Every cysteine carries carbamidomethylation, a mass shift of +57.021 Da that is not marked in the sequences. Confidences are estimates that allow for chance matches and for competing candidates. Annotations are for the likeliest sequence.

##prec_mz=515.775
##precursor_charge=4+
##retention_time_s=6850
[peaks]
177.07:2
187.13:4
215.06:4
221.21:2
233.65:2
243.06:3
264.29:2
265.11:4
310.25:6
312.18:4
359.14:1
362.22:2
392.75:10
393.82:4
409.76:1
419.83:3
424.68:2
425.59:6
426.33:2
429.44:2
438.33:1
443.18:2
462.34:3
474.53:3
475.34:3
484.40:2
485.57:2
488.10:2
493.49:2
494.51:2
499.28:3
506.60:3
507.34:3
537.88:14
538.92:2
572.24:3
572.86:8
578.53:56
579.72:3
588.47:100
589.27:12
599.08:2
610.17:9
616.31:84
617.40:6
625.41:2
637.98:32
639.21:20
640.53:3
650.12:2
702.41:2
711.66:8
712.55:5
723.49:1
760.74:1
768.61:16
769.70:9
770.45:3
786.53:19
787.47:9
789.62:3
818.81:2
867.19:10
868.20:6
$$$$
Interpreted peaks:
  484.40 y4
  537.88 y9^2
  588.47 y10^2
  392.75 y10^3
  637.98 y11^2
  711.66 y12^2
  867.19 y15^2
  578.53 y15^3
  616.31 y16^3
  215.06 b2
  786.53 b7
  610.17 y16-H2O^3
  310.25 b3-H2O
  187.13 a2
  768.61 b7-H2O or y13^2
  787.47 b7 13C
Proposed peptides: {"ITLPVDFVTAEKFDEHAK": "99%"}
Elemental formula: C95H146N22O29; Theoretical neutral mass: 2059.0626 Da; Cleavages seen: 7 of 17; Taxon: Canis lupus; Precursor neutral mass: 2059.071 Da; Order not fixed by the main ion series: I1-T2, P4-D6, A10-D14, E15-K18

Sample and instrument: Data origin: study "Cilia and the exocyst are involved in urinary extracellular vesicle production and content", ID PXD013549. Source species: Canis lupus familiaris. The study asks how the exocyst subunit Exoc5, needed for ciliogenesis, affects the number and protein content of extracellular vesicles released by kidney tubule (MDCK) cells. Vesicles from control, Exoc5 knockdown and EXOC5 overexpressing MDCK cells, each in triplicate, were analysed by shotgun proteomics. Experimental condition: strain: MDCK; material: extracellular vesicles from conditioned medium; medium: MEM with 5% exosome-depleted FBS; extract: ultracentrifugation pellet, tryptic digest. Proteolysis: trypsin. Data acquired on LTQ Orbitrap Elite. The fragment scans are low resolution (about ±0.5 m/z).